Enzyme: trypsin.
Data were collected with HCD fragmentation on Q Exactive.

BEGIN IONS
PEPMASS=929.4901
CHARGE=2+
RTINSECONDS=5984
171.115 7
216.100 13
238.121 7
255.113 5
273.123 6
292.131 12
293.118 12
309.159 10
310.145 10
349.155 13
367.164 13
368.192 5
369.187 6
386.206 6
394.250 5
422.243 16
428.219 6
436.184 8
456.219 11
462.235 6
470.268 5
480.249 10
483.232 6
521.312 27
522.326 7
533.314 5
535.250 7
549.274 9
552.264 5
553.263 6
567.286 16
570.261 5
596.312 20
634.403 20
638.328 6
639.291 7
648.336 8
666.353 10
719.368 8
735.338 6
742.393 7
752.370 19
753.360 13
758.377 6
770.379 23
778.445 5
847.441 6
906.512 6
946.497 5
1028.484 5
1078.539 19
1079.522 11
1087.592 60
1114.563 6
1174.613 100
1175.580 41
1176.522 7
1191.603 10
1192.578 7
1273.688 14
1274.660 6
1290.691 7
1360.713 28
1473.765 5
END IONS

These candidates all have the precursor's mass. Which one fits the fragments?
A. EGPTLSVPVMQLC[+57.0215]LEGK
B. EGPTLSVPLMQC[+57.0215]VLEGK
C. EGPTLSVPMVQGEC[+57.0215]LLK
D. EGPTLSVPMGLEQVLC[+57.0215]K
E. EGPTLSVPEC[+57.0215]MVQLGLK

The answer is C.

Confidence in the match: 0.99
Ion assignments:
  367.164 b4-H2O
  480.249 b5-H2O
  533.314 y4
  567.286 b6-H2O
  666.353 b7-H2O
  719.368 y6
  847.441 y7
  946.497 y8
  1174.613 y10
  1273.688 y11
  1360.713 y12
  1473.765 y13